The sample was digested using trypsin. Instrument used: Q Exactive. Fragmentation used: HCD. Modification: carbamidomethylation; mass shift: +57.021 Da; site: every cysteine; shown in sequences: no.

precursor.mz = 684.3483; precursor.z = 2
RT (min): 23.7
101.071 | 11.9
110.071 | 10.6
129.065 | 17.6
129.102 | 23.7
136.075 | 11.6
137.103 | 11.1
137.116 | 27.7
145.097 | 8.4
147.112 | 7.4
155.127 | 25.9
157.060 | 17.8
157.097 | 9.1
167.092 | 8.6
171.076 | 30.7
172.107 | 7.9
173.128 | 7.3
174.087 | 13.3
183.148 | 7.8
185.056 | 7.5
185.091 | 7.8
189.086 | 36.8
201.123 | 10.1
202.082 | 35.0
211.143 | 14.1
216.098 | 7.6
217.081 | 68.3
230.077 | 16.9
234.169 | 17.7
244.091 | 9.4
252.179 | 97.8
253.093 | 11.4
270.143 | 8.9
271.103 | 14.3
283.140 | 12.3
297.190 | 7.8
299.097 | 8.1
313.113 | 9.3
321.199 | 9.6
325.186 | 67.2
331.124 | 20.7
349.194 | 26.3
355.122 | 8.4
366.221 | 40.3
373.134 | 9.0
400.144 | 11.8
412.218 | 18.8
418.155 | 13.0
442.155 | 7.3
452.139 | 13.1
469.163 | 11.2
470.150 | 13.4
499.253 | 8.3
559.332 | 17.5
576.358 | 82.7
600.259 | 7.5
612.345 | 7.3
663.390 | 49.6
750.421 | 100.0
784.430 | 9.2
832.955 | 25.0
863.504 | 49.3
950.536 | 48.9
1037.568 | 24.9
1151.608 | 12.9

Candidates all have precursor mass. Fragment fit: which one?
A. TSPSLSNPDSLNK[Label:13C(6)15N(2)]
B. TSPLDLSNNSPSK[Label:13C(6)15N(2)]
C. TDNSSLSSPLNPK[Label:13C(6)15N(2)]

C fits best. Count the b and y ions that match: 2 for A, 2 for B and 13 for C.

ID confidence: confident
Fragment annotation:
137.116	y1-18
155.127	y1
157.097	int SP-28
173.128	int SL-28
174.087	int NS-28
183.148	int PL-28
185.091	int SP
189.086	a2
201.123	int SL
202.082	int NS
211.143	int PL
217.081	b2
230.077	int DN
234.169	y2-18
252.179	y2
313.113	b3-18
325.186	int PLN
331.124	b3
349.194	y3-17
366.221	y3
400.144	b4-18
412.218	int SPLN
418.155	b4
559.332	y5-17
576.358	y5
600.259	b6-18
663.390	y6
750.421	y7
863.504	y8
950.536	y9
1037.568	y10
1151.608	y11